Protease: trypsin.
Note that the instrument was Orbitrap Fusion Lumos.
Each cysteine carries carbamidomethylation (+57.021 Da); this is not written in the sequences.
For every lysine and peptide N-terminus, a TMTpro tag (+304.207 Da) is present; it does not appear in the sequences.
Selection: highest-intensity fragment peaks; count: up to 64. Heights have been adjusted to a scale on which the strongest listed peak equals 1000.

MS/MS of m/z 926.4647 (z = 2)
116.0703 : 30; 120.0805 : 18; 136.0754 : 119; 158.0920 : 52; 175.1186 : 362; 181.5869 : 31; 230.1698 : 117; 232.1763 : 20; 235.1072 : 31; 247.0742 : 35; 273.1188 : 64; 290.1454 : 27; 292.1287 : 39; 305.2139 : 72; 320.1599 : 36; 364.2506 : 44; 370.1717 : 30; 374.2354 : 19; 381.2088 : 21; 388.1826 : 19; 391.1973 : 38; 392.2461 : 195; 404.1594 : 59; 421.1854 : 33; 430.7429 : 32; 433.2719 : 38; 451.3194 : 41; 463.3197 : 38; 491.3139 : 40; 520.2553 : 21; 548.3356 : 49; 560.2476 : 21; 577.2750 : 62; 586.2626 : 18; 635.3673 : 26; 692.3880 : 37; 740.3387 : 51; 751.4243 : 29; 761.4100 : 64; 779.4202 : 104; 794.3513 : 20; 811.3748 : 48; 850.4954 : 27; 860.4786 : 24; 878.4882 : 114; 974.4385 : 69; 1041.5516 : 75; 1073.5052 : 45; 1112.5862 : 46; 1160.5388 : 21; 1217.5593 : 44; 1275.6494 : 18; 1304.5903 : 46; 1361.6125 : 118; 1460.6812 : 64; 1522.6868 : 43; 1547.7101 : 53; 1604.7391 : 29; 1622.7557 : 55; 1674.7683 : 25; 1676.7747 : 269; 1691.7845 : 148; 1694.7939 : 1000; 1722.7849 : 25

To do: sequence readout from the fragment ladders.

The precursor's neutral mass is 1850.915 Da, given m/z 926.4647 and charge 2+.

The y series is read from the C-terminus and starts from water plus a proton (19.018):
y1 175.1186: +156.1008 = R
y2 290.1454: +115.0268 = D
y3 421.1854: +131.0400 = M
y4 520.2553: +99.0699 = V
y5 577.2750: +57.0197 = G
y6 740.3387: +163.0637 = Y
y7 811.3748: +71.0361 = A
y8 974.4385: +163.0637 = Y
y9 1073.5052: +99.0667 = V
y10 1160.5388: +87.0336 = S
y11 1217.5593: +57.0205 = G
y12 1304.5903: +87.0310 = S
y13 1361.6125: +57.0222 = G
y14 1460.6812: +99.0687 = V
Difference between MH+ and the last y ion: 391.24 = S with the terminal +304.21

From the N-terminus, the b series, with one proton (1.007) as its origin:
b1 392.2461: +391.2388 = S with the terminal +304.21
b2 491.3139: +99.0678 = V
b3 548.3356: +57.0217 = G
b4 635.3673: +87.0317 = S
b5 692.3880: +57.0207 = G
b6 779.4202: +87.0322 = S
b7 878.4882: +99.0680 = V
b8 1041.5516: +163.0634 = Y
b9 1112.5862: +71.0346 = A
b10 1275.6494: +163.0632 = Y

The matched peptide is SVGSGSVYAYGVMDR, calculated mass 1850.916 Da.

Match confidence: firm
Identified fragments:
175.12  y1
290.15  y2
421.19  y3
520.26  y4
577.28  y5
740.34  y6
811.37  y7
974.44  y8
1073.51  y9
1160.54  y10
1217.56  y11
1304.59  y12
1361.61  y13
1460.68  y14
392.25  b1
491.31  b2
548.34  b3
635.37  b4
692.39  b5
779.42  b6
878.49  b7
1041.55  b8
1112.59  b9
1275.65  b10
158.09  y1-17
273.12  y2-17
404.16  y3-17
560.25  y5-17
794.35  y7-17
761.41  b6-18
860.48  b7-18
364.25  a1
463.32  a2
751.42  a6
850.50  a7
235.11  internal-YA
247.07  internal-MD
292.13  internal-AYG
320.16  internal-YGV
391.20  internal-AYGV
136.08  immonium Y
305.21  whole tag